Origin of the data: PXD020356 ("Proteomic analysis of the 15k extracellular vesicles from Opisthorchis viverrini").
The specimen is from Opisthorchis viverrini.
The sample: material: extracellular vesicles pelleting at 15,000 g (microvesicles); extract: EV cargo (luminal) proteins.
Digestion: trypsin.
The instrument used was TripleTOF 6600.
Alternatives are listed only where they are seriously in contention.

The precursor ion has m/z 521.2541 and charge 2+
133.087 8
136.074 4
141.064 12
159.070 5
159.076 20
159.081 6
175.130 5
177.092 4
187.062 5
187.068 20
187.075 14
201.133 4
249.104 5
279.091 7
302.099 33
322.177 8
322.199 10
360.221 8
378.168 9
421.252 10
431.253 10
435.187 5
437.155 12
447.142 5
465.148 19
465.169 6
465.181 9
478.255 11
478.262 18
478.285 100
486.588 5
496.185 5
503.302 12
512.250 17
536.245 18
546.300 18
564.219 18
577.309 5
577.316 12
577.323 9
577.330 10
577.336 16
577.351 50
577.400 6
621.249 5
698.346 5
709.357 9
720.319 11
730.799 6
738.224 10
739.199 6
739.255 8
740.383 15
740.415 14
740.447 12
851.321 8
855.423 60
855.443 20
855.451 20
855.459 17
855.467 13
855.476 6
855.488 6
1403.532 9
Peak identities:
- y_3, 421.252
- y_4, 478.285
- y_5, 577.351
- y_6, 740.415
- y_7, 855.443
- b_2, 187.068
- b_3, 302.099
- b_4, 465.169
- b_5, 564.219
- b_6, 621.249
- b_7, 720.319
- b_4-H2O, 447.142
- a_2, 159.076
- prec-H2O++, 512.250
- int(DYV), 378.168
- int(DYVG), 435.187
- imm Y, 136.074
Best match: GEDYVGVFR
Match probability: 99%
Chemical formula: C47H68N12O15; Calculated mass: 1040.4927 Da; Precursor mass error: +0.9 ppm; Intensity explained: 41%; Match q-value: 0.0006; Neutral mass: 1040.494 Da